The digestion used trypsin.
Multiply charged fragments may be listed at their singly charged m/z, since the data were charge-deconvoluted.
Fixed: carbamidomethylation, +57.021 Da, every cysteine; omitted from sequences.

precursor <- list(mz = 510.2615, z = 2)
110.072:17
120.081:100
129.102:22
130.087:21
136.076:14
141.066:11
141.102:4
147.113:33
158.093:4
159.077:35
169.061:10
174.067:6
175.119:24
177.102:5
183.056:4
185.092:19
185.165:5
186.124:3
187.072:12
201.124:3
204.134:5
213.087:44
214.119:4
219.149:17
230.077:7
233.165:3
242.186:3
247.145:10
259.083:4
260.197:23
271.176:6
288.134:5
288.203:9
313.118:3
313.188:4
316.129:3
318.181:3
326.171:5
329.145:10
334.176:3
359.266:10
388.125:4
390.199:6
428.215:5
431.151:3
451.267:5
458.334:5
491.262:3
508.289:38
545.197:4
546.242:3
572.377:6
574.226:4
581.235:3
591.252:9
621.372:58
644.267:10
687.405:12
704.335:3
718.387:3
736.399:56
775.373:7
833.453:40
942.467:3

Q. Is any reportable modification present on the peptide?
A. No reportable modification.

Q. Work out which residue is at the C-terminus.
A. R, arginine.

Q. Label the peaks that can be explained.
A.
- immonium Y, 136.076
- y1-NH3, 158.093
- a2, 159.077
- b2-H2O, 169.061
- y1, 175.119
- b2, 187.072
- y2-NH3, 271.176
- y2, 288.203
- int(PDL), 326.171
- int(LGY), 334.176
- y3, 451.267
- y4-NH3, 491.262
- y4, 508.289
- y5, 621.372
- y6-H2O, 718.387
- y6, 736.399
- y7, 833.453

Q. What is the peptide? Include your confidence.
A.
#1 DAPDLGYIR (99%)

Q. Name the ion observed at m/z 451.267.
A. The peak at m/z 451.267 is y3: the last 3 residues (YIR), charge 1+.

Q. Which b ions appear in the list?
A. b2.